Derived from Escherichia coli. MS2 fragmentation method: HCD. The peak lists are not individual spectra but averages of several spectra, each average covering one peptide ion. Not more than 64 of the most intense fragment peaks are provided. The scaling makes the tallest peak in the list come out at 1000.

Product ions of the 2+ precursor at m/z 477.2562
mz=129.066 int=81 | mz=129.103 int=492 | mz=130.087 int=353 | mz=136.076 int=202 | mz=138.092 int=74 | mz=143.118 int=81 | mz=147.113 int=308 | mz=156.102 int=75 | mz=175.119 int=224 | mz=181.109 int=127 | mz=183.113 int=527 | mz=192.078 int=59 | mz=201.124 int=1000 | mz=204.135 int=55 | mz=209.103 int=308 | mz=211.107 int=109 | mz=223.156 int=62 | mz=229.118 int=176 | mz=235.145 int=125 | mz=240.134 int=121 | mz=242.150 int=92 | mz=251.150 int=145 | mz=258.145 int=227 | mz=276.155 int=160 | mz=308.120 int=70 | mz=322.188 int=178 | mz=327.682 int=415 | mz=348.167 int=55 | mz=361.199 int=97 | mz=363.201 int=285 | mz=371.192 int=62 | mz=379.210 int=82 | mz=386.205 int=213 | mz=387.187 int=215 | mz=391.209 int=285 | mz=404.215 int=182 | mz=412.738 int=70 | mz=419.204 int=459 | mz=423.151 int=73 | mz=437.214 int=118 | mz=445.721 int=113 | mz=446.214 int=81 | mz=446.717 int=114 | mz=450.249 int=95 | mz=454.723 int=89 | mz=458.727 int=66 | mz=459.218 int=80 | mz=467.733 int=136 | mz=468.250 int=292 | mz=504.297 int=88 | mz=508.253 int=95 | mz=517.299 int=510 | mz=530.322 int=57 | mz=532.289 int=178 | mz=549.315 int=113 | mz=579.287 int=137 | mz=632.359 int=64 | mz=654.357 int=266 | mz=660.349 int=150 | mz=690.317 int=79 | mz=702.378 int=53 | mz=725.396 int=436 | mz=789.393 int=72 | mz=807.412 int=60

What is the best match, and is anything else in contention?
EVAHLQEK [almost certain]

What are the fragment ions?
* 129.103 = y1-H2O
* 130.087 = y1-NH3
* 147.113 = y1
* 181.109 = int AH-CO
* 201.124 = a2
* 209.103 = int AH
* 211.107 = b2-H2O
* 223.156 = int HL-CO
* 229.118 = b2
* 242.150 = int LQ
* 251.150 = int HL
* 258.145 = y2-H2O
* 276.155 = y2
* 322.188 = int AHL
* 327.682 = y5++
* 363.201 = y6++
* 371.192 = int LQE
* 379.210 = int HLQ
* 386.205 = y3-H2O
* 387.187 = y3-NH3
* 404.215 = y3
* 412.738 = y7++
* 419.204 = b4-H2O
* 437.214 = b4
* 450.249 = int AHLQ
* 468.250 = parent-H2O++
* 508.253 = int HLQE
* 517.299 = y4
* 532.289 = b5-H2O
* 654.357 = y5
* 660.349 = b6-H2O
* 725.396 = y6
* 789.393 = b7-H2O

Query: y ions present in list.
y1, y2, y3, y4, y5, y6 and y7.

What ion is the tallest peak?
m/z 201.124 corresponds to a2, i.e. the first 2 residues (EV), charge 1+, minus CO.

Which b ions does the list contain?
b2 and b4.

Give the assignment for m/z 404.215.
m/z 404.215 is assigned as y3, that is, the last 3 residues (QEK), charge 1+.